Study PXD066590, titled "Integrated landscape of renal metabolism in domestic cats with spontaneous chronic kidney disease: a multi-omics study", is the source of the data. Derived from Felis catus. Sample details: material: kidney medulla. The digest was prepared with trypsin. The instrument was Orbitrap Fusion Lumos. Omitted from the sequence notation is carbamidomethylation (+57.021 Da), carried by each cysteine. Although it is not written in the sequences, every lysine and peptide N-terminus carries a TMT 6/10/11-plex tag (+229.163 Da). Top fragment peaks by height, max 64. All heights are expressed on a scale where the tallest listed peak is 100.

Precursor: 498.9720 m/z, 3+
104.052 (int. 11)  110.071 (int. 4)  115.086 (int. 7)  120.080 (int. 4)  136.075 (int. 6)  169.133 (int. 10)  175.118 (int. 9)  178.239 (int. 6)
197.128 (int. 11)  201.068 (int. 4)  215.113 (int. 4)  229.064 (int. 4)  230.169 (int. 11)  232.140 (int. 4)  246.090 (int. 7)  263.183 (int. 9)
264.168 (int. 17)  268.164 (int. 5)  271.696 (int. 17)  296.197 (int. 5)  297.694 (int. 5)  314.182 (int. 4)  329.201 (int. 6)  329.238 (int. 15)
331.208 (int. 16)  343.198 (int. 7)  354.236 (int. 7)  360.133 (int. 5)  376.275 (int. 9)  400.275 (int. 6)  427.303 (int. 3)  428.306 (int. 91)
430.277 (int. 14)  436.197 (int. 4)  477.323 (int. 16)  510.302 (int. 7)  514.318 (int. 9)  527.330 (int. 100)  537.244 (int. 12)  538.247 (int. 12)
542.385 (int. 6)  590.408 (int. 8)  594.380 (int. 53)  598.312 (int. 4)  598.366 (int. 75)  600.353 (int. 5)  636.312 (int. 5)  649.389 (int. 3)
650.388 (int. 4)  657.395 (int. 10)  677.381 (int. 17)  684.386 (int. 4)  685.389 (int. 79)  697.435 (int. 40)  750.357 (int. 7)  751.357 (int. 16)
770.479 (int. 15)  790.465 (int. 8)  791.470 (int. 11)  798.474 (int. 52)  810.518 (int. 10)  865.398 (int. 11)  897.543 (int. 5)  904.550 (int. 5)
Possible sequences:
* VVPCLVAPVVGR, very strong
Mods: only the fixed ones
Calculated mass: 1493.8955 Da
Mass error: -0.9 ppm
Share of listed intensity explained: 64%
Bonds covered: 10 of 11
Protein's organism: Felis catus
Observed mass: 1493.894 Da
Order not fixed by the main ion series: P3-C4
Peaks accounted for:
ion	m/z
y1	175.12
y2	232.14
y3	331.21
y4	430.28
y5	527.33
y5^2+	264.17
y6	598.37
y7	697.44
y8	810.52
b1	329.24
b2	428.31
b4	685.39
b5	798.47
b6	897.54
y2-NH3	215.11
y3-NH3	314.18
y5-NH3	510.30
a4	657.40
a5	770.48
int VP-CO	169.13
int VP	197.13
int VAP	268.16
int PVV	296.20
whole tag	230.17